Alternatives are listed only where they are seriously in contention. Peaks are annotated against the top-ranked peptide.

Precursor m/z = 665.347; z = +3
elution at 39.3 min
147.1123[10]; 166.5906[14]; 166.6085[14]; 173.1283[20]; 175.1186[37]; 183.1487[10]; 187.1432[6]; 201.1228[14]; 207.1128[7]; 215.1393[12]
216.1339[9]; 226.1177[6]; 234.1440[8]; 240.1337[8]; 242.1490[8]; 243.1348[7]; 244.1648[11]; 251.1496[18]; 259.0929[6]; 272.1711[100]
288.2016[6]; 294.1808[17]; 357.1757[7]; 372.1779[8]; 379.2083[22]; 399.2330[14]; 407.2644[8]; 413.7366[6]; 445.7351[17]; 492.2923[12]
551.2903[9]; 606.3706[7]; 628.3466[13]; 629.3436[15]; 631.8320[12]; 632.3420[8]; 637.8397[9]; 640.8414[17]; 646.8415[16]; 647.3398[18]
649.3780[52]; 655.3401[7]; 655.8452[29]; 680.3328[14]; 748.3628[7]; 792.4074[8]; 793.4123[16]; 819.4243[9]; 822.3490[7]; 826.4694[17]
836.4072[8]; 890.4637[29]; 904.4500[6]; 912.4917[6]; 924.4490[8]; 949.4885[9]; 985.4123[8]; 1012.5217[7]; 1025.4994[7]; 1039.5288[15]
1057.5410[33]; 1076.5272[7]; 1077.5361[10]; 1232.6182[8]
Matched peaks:
- y1, 147.1123
- a2, 173.1283
- b2, 201.1228
- b3-H2O, 240.1337
- y8-CH4SO++, 413.7366
- y8++, 445.7351
- y5, 551.2903
- y6, 680.3328
- y7, 793.4123
- y8-CH4SO, 826.4694
- y8, 890.4637
- y10, 1076.5272
- y12, 1232.6182
ID: VTGVNKYGVGEPLESM[Oxidation]AVK, 0.99
Modified residues: oxidation on M16
Share of listed intensity explained: 20%
Organism: Mus musculus
Neutral mass: 1993.019 Da
Residues the ladder does not order: V1-T2, G3-Y7, G8-V9, G10-E11, S15-V18

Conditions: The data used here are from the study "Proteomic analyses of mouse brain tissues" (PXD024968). The sample was obtained from Mus musculus. Digestion protease: trypsin. Peptides were fragmented with HCD and the spectra were recorded on Q Exactive HF.